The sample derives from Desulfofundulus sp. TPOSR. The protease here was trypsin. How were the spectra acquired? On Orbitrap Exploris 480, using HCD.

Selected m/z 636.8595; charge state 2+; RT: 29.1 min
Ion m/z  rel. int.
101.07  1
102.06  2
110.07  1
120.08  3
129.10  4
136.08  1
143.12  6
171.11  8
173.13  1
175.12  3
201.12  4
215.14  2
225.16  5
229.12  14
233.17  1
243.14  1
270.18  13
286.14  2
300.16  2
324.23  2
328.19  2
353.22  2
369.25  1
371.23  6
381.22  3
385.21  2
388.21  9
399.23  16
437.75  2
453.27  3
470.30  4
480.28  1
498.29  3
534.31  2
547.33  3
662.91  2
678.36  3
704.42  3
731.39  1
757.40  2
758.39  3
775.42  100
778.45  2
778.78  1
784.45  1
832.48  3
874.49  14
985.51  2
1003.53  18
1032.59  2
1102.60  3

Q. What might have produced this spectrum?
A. GLVEVPMGTTLR
Match confidence: almost certain, 99%

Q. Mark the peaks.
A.
* 175.12 = y1
* 547.33 = y5
* 678.36 = y6
* 775.42 = y7
* 388.21 = y7++
* 874.49 = y8
* 437.75 = y8++
* 1003.53 = y9
* 1102.60 = y10
* 171.11 = b2
* 270.18 = b3
* 399.23 = b4
* 498.29 = b5
* 985.51 = b10
* 757.40 = y7-H2O
* 758.39 = y7-NH3
* 381.22 = b4-H2O
* 480.28 = b5-H2O
* 143.12 = a2
* 371.23 = a4
* 470.30 = a5
* 201.12 = internal VE-CO
* 215.14 = internal TL
* 229.12 = internal VE
* 328.19 = internal VEV
* 102.06 = E immonium